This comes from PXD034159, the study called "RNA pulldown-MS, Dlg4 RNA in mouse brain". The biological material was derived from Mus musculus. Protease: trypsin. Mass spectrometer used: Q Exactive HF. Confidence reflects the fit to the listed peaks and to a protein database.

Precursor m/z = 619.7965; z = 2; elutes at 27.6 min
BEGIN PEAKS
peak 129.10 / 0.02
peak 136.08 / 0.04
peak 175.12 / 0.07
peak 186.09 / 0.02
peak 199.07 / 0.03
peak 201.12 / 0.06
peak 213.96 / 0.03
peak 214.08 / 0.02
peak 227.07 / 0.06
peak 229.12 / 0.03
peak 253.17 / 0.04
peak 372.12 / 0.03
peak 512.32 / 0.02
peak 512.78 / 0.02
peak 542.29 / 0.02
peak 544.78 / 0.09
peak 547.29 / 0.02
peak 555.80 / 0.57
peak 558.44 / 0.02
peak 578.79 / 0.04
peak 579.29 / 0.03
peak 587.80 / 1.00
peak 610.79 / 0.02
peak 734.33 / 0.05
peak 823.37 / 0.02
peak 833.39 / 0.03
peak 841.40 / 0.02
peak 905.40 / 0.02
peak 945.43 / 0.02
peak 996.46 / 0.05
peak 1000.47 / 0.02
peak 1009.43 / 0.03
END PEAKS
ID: LRLEM[Oxidation]EM[Oxidation]ER (probable, 90%)
Chemical formula: C49H87N15O18S2 | Precursor mass error: -0.8 ppm | Explained intensity: 47% | Backbone bonds with an ion: 2 of 8 | Protein match: Unconventional myosin-XVIIIa (Myo18a, Q9JMH9) | Organism: Mus musculus | Observed mass: 1237.578 Da | Residues whose order the peaks leave open: L1-E4, M5-E8
Ion assignments: {"y1+": 175.12, "b2-NH3+": 253.17, "b4+": 512.32, "parent-CH4SO++": 587.80, "parent-H2O++": 610.79, "y7-CH4SO+": 905.40, "b8-CH4SO+": 1000.47}